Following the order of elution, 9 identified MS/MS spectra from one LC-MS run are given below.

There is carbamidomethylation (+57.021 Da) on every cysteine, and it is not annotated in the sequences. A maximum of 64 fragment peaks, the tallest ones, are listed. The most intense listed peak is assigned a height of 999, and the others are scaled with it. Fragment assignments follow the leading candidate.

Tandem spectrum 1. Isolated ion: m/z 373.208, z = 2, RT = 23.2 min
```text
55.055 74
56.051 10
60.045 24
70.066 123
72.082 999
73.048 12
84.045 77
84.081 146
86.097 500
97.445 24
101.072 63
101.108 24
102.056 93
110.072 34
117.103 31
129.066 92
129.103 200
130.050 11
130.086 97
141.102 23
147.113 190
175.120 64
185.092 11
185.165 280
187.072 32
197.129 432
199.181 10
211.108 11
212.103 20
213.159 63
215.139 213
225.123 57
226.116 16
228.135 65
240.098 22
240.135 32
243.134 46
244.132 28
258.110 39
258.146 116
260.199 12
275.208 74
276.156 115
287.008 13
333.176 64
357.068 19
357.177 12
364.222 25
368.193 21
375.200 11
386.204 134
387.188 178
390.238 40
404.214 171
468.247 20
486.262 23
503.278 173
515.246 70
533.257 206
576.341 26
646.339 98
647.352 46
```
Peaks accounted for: {"147.113": "y1", "276.156": "y2", "333.176": "y3", "404.214": "y4", "533.257": "y5", "646.339": "y6", "213.159": "b2", "129.103": "y1-H2O", "130.086": "y1-NH3", "258.146": "y2-H2O", "386.204": "y4-H2O", "387.188": "y4-NH3", "515.246": "y5-H2O", "185.165": "a2", "101.072": "internal AG-CO", "129.066": "internal AG", "187.072": "internal GE", "215.139": "internal LE-CO", "225.123": "internal LE-H2O", "240.098": "internal EAG-H2O", "243.134": "internal LE", "258.110": "internal EAG", "72.082": "imm V", "84.045": "imm E-H2O", "84.081": "imm K-NH3", "86.097": "imm L/I", "101.108": "imm K", "102.056": "imm E"}
Proposed peptide: VLEAGEK
Confidence: confident, 99%
Monoisotopic mass: 744.4018 Da
Explained intensity: 74%

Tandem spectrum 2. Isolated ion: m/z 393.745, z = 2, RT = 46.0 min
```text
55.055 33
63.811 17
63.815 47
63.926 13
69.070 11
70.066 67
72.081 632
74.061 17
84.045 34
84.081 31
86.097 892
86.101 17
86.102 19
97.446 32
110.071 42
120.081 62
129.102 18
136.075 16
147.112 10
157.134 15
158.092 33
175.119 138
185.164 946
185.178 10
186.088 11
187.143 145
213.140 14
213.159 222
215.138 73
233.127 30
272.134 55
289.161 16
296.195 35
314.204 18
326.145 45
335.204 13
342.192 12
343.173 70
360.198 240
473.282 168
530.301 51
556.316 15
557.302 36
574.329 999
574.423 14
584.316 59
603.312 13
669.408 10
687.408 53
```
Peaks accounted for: {"175.119": "y1", "289.161": "y2", "360.198": "y3", "473.282": "y4", "574.329": "y5", "687.408": "y6", "213.159": "b2", "314.204": "b3", "158.092": "y1-NH3", "272.134": "y2-NH3", "343.173": "y3-NH3", "556.316": "y5-H2O", "557.302": "y5-NH3", "669.408": "y6-H2O", "335.204": "y6-H2O 2+", "296.195": "b3-H2O", "185.164": "a2", "186.088": "internal AN", "187.143": "internal IT-CO", "215.138": "internal IT", "72.081": "imm V", "74.061": "imm T", "86.097": "imm L/I"}
Proposed peptide: VITIANR
Confidence: confident, 99%
Monoisotopic mass: 785.4759 Da
Explained intensity: 87%

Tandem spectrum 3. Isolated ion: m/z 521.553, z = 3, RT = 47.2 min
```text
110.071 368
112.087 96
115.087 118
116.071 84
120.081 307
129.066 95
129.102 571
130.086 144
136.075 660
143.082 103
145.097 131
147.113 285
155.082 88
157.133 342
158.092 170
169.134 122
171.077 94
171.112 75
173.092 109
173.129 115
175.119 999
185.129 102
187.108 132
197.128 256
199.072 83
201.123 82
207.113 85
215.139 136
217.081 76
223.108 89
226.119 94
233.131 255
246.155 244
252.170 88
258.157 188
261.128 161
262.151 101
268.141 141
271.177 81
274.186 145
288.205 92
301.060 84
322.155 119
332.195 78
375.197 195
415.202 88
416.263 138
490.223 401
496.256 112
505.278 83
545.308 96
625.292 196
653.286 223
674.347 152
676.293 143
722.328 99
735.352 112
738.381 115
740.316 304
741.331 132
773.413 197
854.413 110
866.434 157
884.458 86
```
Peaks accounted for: {"175.119": "y1", "246.155": "y2", "375.197": "y3", "490.223": "y4", "653.286": "y5", "740.316": "y6", "261.128": "b2", "676.293": "b6", "158.092": "y1-NH3", "197.128": "b2-CH4SO", "415.202": "b4-H2O", "233.131": "a2", "112.087": "imm R-NH3", "136.075": "imm Y"}
Proposed peptide: M[Oxidation]LTAQDM[Oxidation]SYDEAR
Confidence: confident, 99%
Monoisotopic mass: 1561.6389 Da
Explained intensity: 38%

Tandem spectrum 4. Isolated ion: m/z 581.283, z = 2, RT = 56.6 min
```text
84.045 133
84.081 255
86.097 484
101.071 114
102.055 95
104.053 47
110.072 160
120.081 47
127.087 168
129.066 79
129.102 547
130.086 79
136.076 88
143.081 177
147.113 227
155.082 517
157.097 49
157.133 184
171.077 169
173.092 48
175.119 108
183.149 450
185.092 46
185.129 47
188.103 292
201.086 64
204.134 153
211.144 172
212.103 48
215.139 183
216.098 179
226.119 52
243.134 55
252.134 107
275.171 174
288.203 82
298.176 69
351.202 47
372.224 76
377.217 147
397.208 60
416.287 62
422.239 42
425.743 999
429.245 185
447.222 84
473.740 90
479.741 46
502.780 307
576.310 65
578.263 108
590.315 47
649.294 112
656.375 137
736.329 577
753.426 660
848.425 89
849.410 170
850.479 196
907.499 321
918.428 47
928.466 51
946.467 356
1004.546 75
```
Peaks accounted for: {"147.113": "y1", "204.134": "y2", "275.171": "y3", "447.222": "y5", "578.263": "y6", "649.294": "y7", "736.329": "y8", "849.410": "y9", "946.467": "y10", "473.740": "y10 2+", "216.098": "b2", "129.102": "y1-H2O", "130.086": "y1-NH3", "928.466": "y10-H2O", "188.103": "a2", "298.176": "internal PIS", "84.081": "imm K-NH3", "86.097": "imm L/I", "104.053": "imm M"}
Proposed peptide: NTPISAMGDAGK
Confidence: confident, 99%
Monoisotopic mass: 1160.5496 Da
Explained intensity: 37%

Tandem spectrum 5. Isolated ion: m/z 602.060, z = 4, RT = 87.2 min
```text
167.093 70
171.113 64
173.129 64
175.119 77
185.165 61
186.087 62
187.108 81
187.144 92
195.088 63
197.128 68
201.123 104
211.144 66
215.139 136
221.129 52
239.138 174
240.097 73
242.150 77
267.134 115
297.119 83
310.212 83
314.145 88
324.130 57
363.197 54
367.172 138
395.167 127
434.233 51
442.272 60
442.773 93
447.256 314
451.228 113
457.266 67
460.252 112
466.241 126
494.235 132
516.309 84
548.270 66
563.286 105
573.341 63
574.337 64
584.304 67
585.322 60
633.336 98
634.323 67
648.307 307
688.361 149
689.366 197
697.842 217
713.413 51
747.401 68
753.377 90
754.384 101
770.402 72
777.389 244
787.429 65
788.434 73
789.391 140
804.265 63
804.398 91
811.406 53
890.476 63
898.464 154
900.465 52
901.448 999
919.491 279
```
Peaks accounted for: {"175.119": "y1", "363.197": "y3", "434.233": "y4", "804.398": "y8", "901.448": "y9", "451.228": "y9 2+", "548.270": "y11 2+", "648.307": "y13 2+", "697.842": "y14 2+", "754.384": "y15 2+", "215.139": "b2", "457.266": "b4", "585.322": "b5", "770.402": "b7", "898.464": "b8", "197.128": "b2-H2O", "310.212": "b3-H2O", "753.377": "b7-NH3", "187.144": "a2", "314.145": "internal QGQ", "324.130": "internal EGH", "395.167": "internal AEGH"}
Proposed peptide: LTLEQGQQLVAEGHPGANQASTR
Confidence: confident, 99%
Monoisotopic mass: 2404.2095 Da
Explained intensity: 43%

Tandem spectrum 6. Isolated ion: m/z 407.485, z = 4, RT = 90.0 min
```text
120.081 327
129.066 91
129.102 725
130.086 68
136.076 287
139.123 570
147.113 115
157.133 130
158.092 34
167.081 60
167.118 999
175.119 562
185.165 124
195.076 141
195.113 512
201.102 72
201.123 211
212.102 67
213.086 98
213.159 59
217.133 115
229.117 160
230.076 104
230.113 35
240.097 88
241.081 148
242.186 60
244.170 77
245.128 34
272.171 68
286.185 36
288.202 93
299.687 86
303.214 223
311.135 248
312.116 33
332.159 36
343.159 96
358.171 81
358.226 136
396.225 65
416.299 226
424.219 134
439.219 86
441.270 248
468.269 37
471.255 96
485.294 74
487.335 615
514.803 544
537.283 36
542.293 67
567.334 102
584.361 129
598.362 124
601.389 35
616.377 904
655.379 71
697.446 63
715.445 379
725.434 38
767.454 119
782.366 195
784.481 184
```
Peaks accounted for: {"175.119": "y1", "303.214": "y2", "416.299": "y3", "487.335": "y4", "244.170": "y4 2+", "616.377": "y5", "715.445": "y6", "358.226": "y6 2+", "158.092": "y1-NH3", "286.185": "y2-NH3", "598.362": "y5-H2O", "299.687": "y5-H2O 2+", "240.097": "b2-H2O", "241.081": "b2-NH3", "311.135": "b3-H2O", "312.116": "b3-NH3", "424.219": "b4-H2O", "782.366": "b7-NH3", "230.113": "a2", "343.159": "internal NDL", "358.171": "internal KND", "471.255": "internal LKND"}
Proposed peptide: QEALKNDLVEALKR
Confidence: fairly confident, 90%
Monoisotopic mass: 1625.9101 Da
Explained intensity: 39%

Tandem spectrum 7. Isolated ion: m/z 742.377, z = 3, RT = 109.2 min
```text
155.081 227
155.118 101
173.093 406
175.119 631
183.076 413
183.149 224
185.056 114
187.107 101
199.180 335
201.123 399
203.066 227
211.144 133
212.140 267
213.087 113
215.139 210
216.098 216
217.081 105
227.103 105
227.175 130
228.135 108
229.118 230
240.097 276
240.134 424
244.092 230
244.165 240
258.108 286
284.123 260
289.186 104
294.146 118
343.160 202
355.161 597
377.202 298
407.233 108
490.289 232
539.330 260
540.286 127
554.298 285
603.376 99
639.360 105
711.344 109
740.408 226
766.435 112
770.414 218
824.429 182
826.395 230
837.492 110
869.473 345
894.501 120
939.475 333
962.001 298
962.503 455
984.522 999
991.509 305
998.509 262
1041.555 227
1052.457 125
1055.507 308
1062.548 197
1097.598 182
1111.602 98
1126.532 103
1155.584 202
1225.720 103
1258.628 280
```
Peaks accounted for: {"294.146": "y2", "407.233": "y3", "554.298": "y4", "1055.507": "y9", "1126.532": "y10", "770.414": "b8", "869.473": "b9", "998.509": "b10", "991.509": "y9-CH4SO", "1062.548": "y10-CH4SO", "377.202": "b8-NH3 2+"}
Proposed peptide: KNGQLAASVETAGDSELFLM[Oxidation]K
Confidence: fairly confident, 90%
Monoisotopic mass: 2224.1045 Da
Explained intensity: 17%

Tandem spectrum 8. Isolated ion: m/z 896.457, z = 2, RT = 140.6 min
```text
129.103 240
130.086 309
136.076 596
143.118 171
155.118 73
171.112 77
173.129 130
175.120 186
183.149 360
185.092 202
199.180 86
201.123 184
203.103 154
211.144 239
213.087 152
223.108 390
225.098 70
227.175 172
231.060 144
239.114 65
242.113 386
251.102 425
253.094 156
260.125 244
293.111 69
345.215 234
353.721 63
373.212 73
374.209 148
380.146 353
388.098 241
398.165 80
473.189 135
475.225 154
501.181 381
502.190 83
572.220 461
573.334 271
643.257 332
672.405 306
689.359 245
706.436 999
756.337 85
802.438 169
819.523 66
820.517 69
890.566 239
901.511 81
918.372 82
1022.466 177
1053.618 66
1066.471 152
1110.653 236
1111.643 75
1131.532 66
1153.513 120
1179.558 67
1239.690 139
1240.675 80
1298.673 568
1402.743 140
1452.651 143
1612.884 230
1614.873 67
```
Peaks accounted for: {"1022.466": "y10", "1153.513": "y11", "1452.651": "y14", "227.175": "b2", "129.103": "y1-H2O", "130.086": "y1-NH3", "199.180": "a2"}
Proposed peptide: ILIGELMTSASDEDLGK
Confidence: fairly confident, 85%
Monoisotopic mass: 1790.8972 Da
Explained intensity: 10%

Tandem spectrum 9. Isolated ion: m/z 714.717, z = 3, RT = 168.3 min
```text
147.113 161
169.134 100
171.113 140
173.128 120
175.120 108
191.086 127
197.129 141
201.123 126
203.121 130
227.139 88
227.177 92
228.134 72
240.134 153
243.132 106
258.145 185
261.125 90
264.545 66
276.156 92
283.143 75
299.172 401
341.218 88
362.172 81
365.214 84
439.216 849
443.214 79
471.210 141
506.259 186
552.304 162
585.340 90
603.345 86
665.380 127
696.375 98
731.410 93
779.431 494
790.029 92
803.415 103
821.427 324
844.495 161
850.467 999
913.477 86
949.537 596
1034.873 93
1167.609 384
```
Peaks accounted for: {"147.113": "y1", "276.156": "y2", "439.216": "y3", "552.304": "y4", "779.431": "y6", "850.467": "y7", "949.537": "y8", "1167.609": "y10", "731.410": "b6", "844.495": "b7", "258.145": "y2-H2O", "171.113": "internal VA", "227.177": "internal LL", "228.134": "internal NL", "261.125": "internal PY", "299.172": "internal ANL", "341.218": "internal NLL", "362.172": "internal PYT"}
Proposed peptide: QIKPYTLMSMVANLLYEK
Confidence: confident, 99%
Monoisotopic mass: 2141.1265 Da
Explained intensity: 64%

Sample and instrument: The origin of the sample is Mus musculus. The study asks whether activated Gαo directly binds effector proteins in the brain. Gαo complexes were immunopurified from mouse brain lysates pretreated with GDP or GTPγS, with control IgG immunoprecipitations as negative controls, in triplicate, and analysed by LC-MS/MS to find proteins enriched with active Gαo. Conditions of this sample: material: whole brain lysate immunoprecipitate; treatment: anti-Gαo IP, GTPγS; dose: 100 µM nucleotide; extract: gel plug in-gel tryptic digest. Enzymatic digestion was performed using trypsin. Acquired on Q Exactive Plus with HCD.